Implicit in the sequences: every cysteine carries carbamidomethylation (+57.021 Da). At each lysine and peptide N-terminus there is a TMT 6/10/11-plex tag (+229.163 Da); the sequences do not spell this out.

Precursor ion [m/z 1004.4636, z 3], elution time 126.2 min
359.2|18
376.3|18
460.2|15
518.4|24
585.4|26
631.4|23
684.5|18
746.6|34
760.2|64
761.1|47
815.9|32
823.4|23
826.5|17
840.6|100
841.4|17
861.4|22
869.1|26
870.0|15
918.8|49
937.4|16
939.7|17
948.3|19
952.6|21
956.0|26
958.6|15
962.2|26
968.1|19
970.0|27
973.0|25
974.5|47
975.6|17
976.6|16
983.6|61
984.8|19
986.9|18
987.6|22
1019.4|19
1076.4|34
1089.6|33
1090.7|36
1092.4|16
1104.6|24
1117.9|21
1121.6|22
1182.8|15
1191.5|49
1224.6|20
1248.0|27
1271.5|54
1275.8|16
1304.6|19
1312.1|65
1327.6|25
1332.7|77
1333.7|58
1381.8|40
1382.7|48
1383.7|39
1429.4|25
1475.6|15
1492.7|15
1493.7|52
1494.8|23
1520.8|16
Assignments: 1493.7 y13 | 1191.5 b18 2+ | 1381.8 b10 | 1090.7 y10 | 1076.4 b16 2+ | 815.9 y14 2+ | 1248.0 b19 2+ | 585.4 b3 | 1327.6 y23 2+ | 518.4 y5 | 1494.8 y13 isotope | 631.4 y6 | 987.6 b7-H2O | 861.4 y8 | 952.6 b14-H2O 2+ | 1019.4 b15 2+ | 684.5 b4 | 359.2 b1 | 975.6 y9 | 958.6 y9-NH3
ID: EIIVSSFSCEHCGWN[Deamidated]NTEIQSAGR [weak]; or EIIVSSFSCEHCGWNN[Deamidated]TEIQSAGR [very weak]
Precursor neutral mass: 3010.369 Da

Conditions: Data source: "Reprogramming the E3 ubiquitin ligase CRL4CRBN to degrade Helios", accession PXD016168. Material from Homo sapiens was analysed. Sample details: run type: fraction series; strain: Jurkat; material: cells; health: T-cell acute lymphoblastic leukemia cell line; time: 4 hours; tmt channels: vehicle (DMSO) x3, ALV1 1 µM, ALV2 1 µM; fraction: 22. Proteins were proteolysed with trypsin. Peptides were fragmented with CID and the spectra were recorded on Orbitrap Fusion Lumos. Fragment m/z values are accurate only to about 0.5.